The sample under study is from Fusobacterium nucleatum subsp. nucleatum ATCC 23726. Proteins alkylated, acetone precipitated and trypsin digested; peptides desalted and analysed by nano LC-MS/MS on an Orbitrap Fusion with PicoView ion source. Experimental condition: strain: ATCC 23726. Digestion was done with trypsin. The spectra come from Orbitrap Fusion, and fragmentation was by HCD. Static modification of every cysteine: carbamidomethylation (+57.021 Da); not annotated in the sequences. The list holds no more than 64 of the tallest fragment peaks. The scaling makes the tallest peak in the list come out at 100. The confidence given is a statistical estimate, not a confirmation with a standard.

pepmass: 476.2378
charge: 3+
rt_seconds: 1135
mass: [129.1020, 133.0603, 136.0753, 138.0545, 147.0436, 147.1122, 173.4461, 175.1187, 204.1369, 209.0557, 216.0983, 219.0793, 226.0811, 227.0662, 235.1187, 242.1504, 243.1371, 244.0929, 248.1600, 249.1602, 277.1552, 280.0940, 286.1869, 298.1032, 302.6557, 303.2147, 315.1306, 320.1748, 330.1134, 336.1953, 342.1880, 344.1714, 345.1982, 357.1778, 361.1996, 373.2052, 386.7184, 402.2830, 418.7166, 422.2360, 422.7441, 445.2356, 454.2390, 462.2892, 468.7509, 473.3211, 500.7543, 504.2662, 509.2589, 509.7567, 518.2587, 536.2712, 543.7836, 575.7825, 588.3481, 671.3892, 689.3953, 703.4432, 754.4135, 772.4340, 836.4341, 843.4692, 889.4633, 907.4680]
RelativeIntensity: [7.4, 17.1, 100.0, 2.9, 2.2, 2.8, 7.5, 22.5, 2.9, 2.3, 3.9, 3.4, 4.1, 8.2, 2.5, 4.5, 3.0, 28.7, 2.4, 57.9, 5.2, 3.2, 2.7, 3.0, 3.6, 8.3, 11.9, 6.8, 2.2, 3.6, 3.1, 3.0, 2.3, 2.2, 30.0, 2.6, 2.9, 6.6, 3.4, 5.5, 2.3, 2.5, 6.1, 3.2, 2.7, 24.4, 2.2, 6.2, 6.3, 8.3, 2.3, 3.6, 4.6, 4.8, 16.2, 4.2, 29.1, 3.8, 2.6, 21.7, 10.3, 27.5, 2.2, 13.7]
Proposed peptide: YIDQAM(ox)TDAVKR
Confidence: 0.99
Molecular formula: C60H99N17O21S
Mass error: -0.5 ppm
Matched intensity: 75%
Species: Fusobacterium nucleatum
Marked peaks: immonium Y = 136.08; y1 = 175.12; internal-DQ-CO = 216.10; internal-AM(ox) = 219.08; internal-DQ = 244.09; a2 = 249.16; b2 = 277.16; y2-NH3 = 286.19; y2 = 303.21; internal-DQA = 315.13; y6-H2O++ = 336.20; y6++ = 345.20; internal-IDQ = 357.18; y7-CH4SO++ = 386.72; y3 = 402.28; y7++ = 418.72; y8-CH4SO++ = 422.24; y8-H2O++ = 445.24; y8++ = 454.24; y4 = 473.32; y9-H2O++ = 509.26; y9-NH3++ = 509.76; y9++ = 518.26; y10-CH4SO++ = 543.78; y10++ = 575.78; y5 = 588.35; y6-H2O = 671.39; y6 = 689.40; y7-CH4SO = 772.43; y7 = 836.43; y8-CH4SO = 843.47; y8-H2O = 889.46; y8 = 907.47